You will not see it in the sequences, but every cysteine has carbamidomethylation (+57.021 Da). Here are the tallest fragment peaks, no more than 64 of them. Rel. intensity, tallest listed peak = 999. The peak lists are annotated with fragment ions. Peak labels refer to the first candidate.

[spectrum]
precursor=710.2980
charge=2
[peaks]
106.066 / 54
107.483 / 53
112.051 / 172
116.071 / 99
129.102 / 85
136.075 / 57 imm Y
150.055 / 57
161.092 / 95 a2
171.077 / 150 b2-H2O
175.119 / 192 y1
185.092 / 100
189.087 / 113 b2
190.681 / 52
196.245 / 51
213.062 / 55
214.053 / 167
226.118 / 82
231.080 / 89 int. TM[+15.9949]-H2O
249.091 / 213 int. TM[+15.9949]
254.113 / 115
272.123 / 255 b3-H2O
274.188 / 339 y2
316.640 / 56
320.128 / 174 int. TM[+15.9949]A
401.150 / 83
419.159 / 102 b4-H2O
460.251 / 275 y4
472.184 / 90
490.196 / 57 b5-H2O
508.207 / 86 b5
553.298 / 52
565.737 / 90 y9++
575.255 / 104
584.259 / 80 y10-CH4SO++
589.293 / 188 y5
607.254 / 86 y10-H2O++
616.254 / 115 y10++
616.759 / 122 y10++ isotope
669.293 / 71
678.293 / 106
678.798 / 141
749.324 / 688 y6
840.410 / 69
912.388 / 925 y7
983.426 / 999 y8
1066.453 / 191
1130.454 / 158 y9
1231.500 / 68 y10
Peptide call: STTM[+15.9949]AYCEGEVR
Estimated confidence: 99%
Formula: C56H90N16O23S2
Calculated mass: 1418.5806 Da
Error: +0.6 ppm
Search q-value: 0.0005
Source protein: Thioesterase domain-containing protein (C7S16_1020, A0AAW9D4V2)
Location: 105-116
Organism: Burkholderia thailandensis
Order not shown by the fragments: S1-T2, G9-E10

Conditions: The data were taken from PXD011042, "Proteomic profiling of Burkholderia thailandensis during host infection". Species listed for the study: Homo sapiens and Burkholderia thailandensis. Sample conditions: extract: total lysate (input); fraction: gel band 9. Protein cleavage by trypsin. Measured on Q Exactive.